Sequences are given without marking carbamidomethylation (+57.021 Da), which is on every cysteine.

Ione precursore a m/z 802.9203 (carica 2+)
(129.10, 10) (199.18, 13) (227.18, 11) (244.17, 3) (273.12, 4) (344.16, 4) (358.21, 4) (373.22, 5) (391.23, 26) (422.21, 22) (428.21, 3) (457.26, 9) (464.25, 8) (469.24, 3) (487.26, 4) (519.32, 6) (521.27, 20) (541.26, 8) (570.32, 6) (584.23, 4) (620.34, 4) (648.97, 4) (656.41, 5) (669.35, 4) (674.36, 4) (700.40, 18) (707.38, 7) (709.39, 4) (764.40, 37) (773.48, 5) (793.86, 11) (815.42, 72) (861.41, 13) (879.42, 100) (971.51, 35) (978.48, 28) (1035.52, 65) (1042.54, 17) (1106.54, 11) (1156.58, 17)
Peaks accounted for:
m/z 422.21: y3 +M[Oxidation]QK
m/z 521.27: y4 +V
m/z 620.34: y5 +V
m/z 707.38: y6 +S
m/z 764.40: y7 +G
m/z 879.42: y8 +N[Deamidated]
m/z 978.48: y9 +V
m/z 1035.52: y10 +G
m/z 1106.54: y11 +A
m/z 227.18: b2 +LI
m/z 570.32: b6
m/z 129.10: y1-H2O
m/z 358.21: y3-CH4SO
m/z 700.40: y7-CH4SO
m/z 815.42: y8-CH4SO
m/z 861.41: y8-H2O
m/z 971.51: y10-CH4SO
m/z 709.39: b8-NH3
m/z 199.18: a2
m/z 273.12: int ASN
m/z 344.16: int ASNA
Interpretation: LIASNAGVN[Deamidated]GSVVM[Oxidation]QK (confidence 99%)
Chemical formula: C67H117N19O24S
Mass error: +1.3 ppm
Matched intensity: 77%
Backbone bonds with an ion: 10 of 15
Stretches of unproven order: A3-N5, M14-K16

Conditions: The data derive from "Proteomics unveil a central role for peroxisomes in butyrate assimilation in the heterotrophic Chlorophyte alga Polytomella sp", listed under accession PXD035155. Material from Polytomella sp. SAG 198.80 was analysed. Recorded for this sample: strain: SAG 198.80; material: cells; medium: HBP medium with butyrate (1 gC/L); time: exponential growth phase. The sample was digested using trypsin. The mass spectrometer was Q Exactive HF.